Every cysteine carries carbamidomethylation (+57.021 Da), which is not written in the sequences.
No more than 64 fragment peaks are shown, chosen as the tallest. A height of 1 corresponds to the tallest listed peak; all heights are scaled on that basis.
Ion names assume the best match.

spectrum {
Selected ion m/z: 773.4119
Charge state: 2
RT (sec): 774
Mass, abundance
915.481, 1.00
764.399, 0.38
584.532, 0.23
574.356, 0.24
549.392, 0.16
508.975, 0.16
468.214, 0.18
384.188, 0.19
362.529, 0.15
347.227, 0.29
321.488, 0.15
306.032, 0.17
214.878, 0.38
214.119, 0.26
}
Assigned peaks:
347.23  y2+ +K[Lactyl]K
574.36  y5+ +GGL
915.48  y8+ +PED
214.12  b2+ +VN
384.19  b4-H2O+
764.40  precursor-H2O++
Top candidate: VNSTTKPEDGGLK[Lactyl]K - 0.35
Observed mass: 1544.809 Da

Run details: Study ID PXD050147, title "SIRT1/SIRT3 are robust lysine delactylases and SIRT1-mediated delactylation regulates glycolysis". This one is from Homo sapiens. Conditions of this sample: strain: HepG2; material: cells; health: hepatoblastoma; genotype: SIRT1 knockout; extract: lysine lactylation peptide enrichment (pan anti-Kla). Protease for the digest: trypsin. Measured on Q Exactive HF (HCD).